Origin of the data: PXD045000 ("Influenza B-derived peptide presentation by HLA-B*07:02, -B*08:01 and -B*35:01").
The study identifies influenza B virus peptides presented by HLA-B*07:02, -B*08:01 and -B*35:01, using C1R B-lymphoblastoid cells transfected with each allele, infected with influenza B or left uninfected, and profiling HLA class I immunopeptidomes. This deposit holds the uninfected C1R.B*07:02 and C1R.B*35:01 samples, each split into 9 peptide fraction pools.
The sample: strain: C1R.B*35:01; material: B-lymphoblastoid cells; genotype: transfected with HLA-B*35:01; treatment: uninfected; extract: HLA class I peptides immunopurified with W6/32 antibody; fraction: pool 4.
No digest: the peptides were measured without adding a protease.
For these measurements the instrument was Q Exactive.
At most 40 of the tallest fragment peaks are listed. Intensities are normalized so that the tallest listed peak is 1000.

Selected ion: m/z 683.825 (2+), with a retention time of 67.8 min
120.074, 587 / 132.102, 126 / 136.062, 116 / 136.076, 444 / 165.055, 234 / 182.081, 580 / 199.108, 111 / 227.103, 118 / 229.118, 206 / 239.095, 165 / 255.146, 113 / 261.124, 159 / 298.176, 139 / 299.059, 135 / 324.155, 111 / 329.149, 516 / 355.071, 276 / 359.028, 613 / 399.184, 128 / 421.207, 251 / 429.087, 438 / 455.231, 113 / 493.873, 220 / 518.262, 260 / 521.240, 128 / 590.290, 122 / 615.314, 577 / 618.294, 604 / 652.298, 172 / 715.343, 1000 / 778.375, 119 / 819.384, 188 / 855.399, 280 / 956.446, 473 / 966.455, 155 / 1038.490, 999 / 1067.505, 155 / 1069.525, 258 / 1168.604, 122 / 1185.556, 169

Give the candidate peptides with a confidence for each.
YPYPPPPPEFY
P(correct): 95%

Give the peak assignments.
Imm-Y at 136.076 | y1+ at 182.081 | internal-PE-CO at 199.108 | internal-PE at 227.103 | b2+ at 261.124 | internal-PPE at 324.155 | y2+ at 329.149 | internal-PPPE at 421.207 | internal-PYPP at 455.231 | internal-PPPPE at 518.262 | b4+ at 521.240 | internal-PPPPPE at 615.314 | b5+ at 618.294 | y5+ at 652.298 | b6+ at 715.343 | b9+ at 1038.490 | b10+ at 1185.556

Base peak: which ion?
mz=715.343; ion=b6+; description=the first 6 residues (YPYPPP), charge 1+